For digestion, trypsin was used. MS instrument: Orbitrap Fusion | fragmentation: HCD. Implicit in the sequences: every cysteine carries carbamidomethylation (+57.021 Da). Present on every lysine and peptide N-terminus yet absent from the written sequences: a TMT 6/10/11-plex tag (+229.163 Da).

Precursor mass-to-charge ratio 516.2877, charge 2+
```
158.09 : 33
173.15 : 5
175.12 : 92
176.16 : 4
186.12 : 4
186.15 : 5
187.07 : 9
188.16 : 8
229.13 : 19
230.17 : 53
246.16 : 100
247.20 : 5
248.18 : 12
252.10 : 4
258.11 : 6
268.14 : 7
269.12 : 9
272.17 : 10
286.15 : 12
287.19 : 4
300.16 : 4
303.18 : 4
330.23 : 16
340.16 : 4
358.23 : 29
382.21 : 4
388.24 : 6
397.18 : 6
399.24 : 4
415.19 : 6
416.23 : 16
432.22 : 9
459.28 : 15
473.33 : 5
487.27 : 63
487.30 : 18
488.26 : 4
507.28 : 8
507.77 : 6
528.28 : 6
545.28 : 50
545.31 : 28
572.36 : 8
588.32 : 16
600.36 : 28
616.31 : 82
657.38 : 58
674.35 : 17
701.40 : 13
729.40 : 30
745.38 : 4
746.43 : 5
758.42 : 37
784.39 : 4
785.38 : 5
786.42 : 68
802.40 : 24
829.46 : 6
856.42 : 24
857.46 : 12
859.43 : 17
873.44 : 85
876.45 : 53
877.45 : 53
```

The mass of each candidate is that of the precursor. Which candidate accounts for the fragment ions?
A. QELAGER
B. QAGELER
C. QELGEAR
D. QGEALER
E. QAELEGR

Answer C: QELGEAR.

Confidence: confident
Annotated peaks:
* 246.16 = y_2
* 175.12 = y_1
* 786.42 = b_5
* 487.27 = b_2
* 657.38 = b_4
* 230.17 = tag ion
* 758.42 = a_5
* 158.09 = y_1-NH3
* 358.23 = b_1
* 545.31 = y_5
* 600.36 = b_3
* 229.13 = y_2-NH3
* 674.35 = y_6
* 330.23 = a_1
* 459.28 = a_2
* 857.46 = b_6
* 432.22 = y_4
* 187.07 = int(GE)
* 572.36 = a_3
* 507.28 = parent-H2O++
* 258.11 = int(GEA)
* 507.77 = parent-NH3++
* 829.46 = a_6
* 528.28 = y_5-NH3
* 415.19 = y_4-NH3
* 300.16 = int(ELG)